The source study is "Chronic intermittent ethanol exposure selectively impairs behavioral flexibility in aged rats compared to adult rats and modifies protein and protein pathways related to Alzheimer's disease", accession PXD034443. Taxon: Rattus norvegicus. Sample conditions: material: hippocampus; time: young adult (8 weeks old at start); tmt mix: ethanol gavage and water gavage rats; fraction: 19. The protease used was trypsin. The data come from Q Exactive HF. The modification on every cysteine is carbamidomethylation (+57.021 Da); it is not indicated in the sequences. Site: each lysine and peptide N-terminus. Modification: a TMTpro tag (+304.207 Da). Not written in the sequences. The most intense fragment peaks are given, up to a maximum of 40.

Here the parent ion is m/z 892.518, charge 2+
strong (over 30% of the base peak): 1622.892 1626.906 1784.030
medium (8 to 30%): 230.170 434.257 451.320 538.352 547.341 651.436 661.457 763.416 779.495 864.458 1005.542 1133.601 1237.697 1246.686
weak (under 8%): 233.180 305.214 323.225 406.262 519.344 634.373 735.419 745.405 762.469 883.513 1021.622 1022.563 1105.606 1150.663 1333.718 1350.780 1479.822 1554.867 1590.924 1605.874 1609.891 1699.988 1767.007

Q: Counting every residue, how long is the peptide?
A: 10 residues long.

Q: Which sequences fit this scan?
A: EISEELQISK
Estimated confidence: 0.99

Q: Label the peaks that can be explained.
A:
m/z 1784.030: precursor
m/z 1133.601: b7
m/z 434.257: b1
m/z 538.352: y2
m/z 1005.542: b6
m/z 763.416: b4
m/z 451.320: y1
m/z 1246.686: b8
m/z 651.436: y3
m/z 547.341: b2
m/z 779.495: y4
m/z 1237.697: y8
m/z 305.214: tag ion
m/z 634.373: b3
m/z 1350.780: y9
m/z 1333.718: b9
m/z 883.513: precursor-H2O++
m/z 1021.622: y6
m/z 1105.606: a7
m/z 735.419: a4
m/z 519.344: a2
m/z 1150.663: y7
m/z 406.262: a1
m/z 745.405: b4-H2O
m/z 762.469: y4-NH3

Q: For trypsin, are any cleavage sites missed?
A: It has none.

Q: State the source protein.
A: RCG25289 (Epm2aip1, A6I3J2), residues 394 to 403.

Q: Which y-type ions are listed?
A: y1, y2, y3, y4, y6, y7, y8 and y9.